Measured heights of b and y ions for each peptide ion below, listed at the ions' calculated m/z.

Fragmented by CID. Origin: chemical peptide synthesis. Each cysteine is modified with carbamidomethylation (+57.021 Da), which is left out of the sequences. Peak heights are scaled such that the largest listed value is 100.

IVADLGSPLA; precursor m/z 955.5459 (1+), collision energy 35
300.192 ... 13 y3
387.224 ... 6 y4
399.224 ... 7 b4
444.245 ... 4 y5
512.308 ... 11 b5
557.329 ... 19 y6
569.329 ... 8 b6
656.361 ... 100 b7
672.356 ... 15 y7
743.393 ... 17 y8
753.414 ... 11 b8
866.498 ... 65 b9

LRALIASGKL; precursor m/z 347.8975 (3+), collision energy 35
159.113 ... 1 y3++
202.629 ... 10 y4++
227.660 ... 5 b4++
238.147 ... 36 y5++
270.192 ... 100 b2
284.202 ... 48 b5++
294.689 ... 6 y6++
317.218 ... 15 y3
319.721 ... 48 b6++
363.237 ... 12 b7++
386.750 ... 1 y8++
404.250 ... 50 y4
454.314 ... 43 b4
455.795 ... 14 b9++
475.287 ... 48 y5
567.398 ... 35 b5
588.372 ... 1 y6
638.435 ... 5 b6

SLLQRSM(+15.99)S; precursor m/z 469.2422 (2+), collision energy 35
201.123 ... 48 b2
253.085 ... 4 y2
314.207 ... 24 b3
340.117 ... 20 y3
369.184 ... 100 y6++
416.721 ... 91 b7++
425.726 ... 5 y7++
442.266 ... 13 b4
496.218 ... 32 y4
598.367 ... 23 b5
624.277 ... 65 y5
685.399 ... 11 b6
737.361 ... 83 y6

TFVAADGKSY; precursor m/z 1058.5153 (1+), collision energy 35
348.192 ... 4 b3
397.208 ... 3 y3
419.229 ... 5 b4
454.230 ... 16 y4
490.266 ... 8 b5
569.257 ... 13 y5
605.293 ... 17 b6
640.294 ... 12 y6
662.314 ... 12 b7
711.331 ... 20 y7
790.409 ... 31 b8
810.399 ... 12 y8
877.441 ... 100 b9

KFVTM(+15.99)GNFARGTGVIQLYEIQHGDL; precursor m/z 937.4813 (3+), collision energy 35
341.680 ... 1 y6++
375.239 ... 4 b3
406.201 ... 1 y7++
441.209 ... 23 y4
471.231 ... 1 b8++
476.287 ... 3 b4
487.733 ... 4 y8++
506.750 ... 1 b9++
544.275 ... 4 y9++
569.268 ... 10 y5
584.800 ... 5 b10++
608.304 ... 4 y10++
613.311 ... 7 b11++
623.322 ... 7 b5
663.835 ... 3 b12++
664.846 ... 5 y11++
680.344 ... 5 b6
682.352 ... 18 y6
692.346 ... 7 b13++
714.380 ... 4 y12++
741.880 ... 22 b14++
742.891 ... 10 y13++
793.415 ... 11 y14++
794.387 ... 7 b7
798.422 ... 33 b15++
811.394 ... 29 y7
821.925 ... 32 y15++
862.451 ... 53 b16++
899.976 ... 22 y16++
918.993 ... 100 b17++
941.455 ... 3 b8
974.458 ... 36 y8
1000.525 ... 23 b18++
1009.029 ... 8 y18++
1012.492 ... 3 b9
1065.046 ... 19 b19++
1066.050 ... 29 y19++
1087.542 ... 26 y9
1094.561 ... 23 y20++
1121.588 ... 37 b20++
1168.593 ... 16 b10
1185.617 ... 67 b21++
1215.600 ... 18 y10
1218.602 ... 33 y22++
1225.615 ... 5 b11
1254.147 ... 5 b22++
1268.137 ... 36 y23++
1282.658 ... 8 b23++
1326.662 ... 4 b12
1328.684 ... 14 y11
1341.671 ... 45 y24++
1383.684 ... 3 b13
1427.753 ... 3 y12
1482.752 ... 7 b14
1484.774 ... 4 y13
1595.836 ... 4 b15

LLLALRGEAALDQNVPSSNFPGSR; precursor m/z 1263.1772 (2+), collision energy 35
416.225 ... 4 y4
563.294 ... 3 y5
677.337 ... 1 y6
680.482 ... 4 b6
737.503 ... 1 b7
764.369 ... 3 y7
851.401 ... 1 y8
866.546 ... 11 b8
937.583 ... 1 b9
948.453 ... 23 y9
1001.490 ... 1 y19++
1008.620 ... 3 b10
1047.522 ... 5 y10
1093.551 ... 4 y21++
1121.704 ... 5 b11
1150.093 ... 1 y22++
1161.565 ... 4 y11
1206.635 ... 1 y23++
1236.731 ... 100 b12
1289.623 ... 47 y12
1364.790 ... 1 b13
1404.650 ... 4 y13
1478.833 ... 3 b14
1517.734 ... 3 y14
1577.901 ... 8 b15
1588.771 ... 1 y15
1659.808 ... 7 y16
1845.873 ... 3 y18
1849.018 ... 3 b18

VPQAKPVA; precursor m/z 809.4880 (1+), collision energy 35
286.176 ... 2 y3
325.187 ... 7 b3
396.224 ... 34 b4
414.271 ... 3 y4
485.308 ... 4 y5
524.319 ... 100 b5
613.367 ... 2 y6
621.372 ... 2 b6
710.420 ... 5 y7
720.440 ... 22 b7

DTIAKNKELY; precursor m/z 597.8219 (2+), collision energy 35
182.081 ... 17 y1
217.082 ... 22 b2
295.165 ... 35 y2
330.166 ... 24 b3
386.222 ... 3 b7++
397.724 ... 3 y6++
401.203 ... 19 b4
424.208 ... 11 y3
433.243 ... 21 y7++
450.743 ... 19 b8++
489.785 ... 65 y8++
507.285 ... 94 b9++
529.298 ... 5 b5
540.308 ... 100 y9++
552.303 ... 11 y4
643.341 ... 8 b6
666.346 ... 38 y5
771.436 ... 21 b7
794.441 ... 43 y6
865.478 ... 65 y7
900.479 ... 32 b8
978.562 ... 13 y8
1013.563 ... 21 b9

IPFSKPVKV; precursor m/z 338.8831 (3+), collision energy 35
211.144 ... 7 b2
221.655 ... 10 y4++
287.173 ... 3 b5++
329.218 ... 1 y6++
402.753 ... 54 y7++
442.302 ... 14 y4
449.281 ... 4 b8++
451.279 ... 100 y8++
573.340 ... 3 b5
657.429 ... 3 y6

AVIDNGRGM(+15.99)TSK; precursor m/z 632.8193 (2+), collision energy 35
335.193 ... 7 y3
392.209 ... 7 b8++
399.224 ... 21 b4
433.711 ... 79 y8++
491.225 ... 21 y9++
516.251 ... 14 b10++
539.249 ... 29 y5
547.767 ... 100 y10++
597.301 ... 14 y11++
726.389 ... 7 b7
752.372 ... 7 y7
866.415 ... 43 y8
930.446 ... 14 b9
981.442 ... 36 y9
1031.494 ... 21 b10
1094.526 ... 14 y10
1118.526 ... 14 b11

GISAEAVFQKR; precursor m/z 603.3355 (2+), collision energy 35
175.119 ... 2 y1
258.145 ... 4 b3
303.214 ... 6 y2
329.182 ... 2 b4
339.208 ... 2 y5++
374.727 ... 7 y6++
431.272 ... 17 y3
439.248 ... 7 y7++
458.225 ... 6 b5
474.767 ... 22 y8++
518.283 ... 100 y9++
529.262 ... 6 b6
574.825 ... 2 y10++
578.341 ... 58 y4
628.330 ... 6 b7
677.409 ... 45 y5
748.446 ... 66 y6
775.398 ... 3 b8
877.489 ... 35 y7
903.457 ... 2 b9
948.526 ... 11 y8
1031.552 ... 2 b10
1035.558 ... 23 y9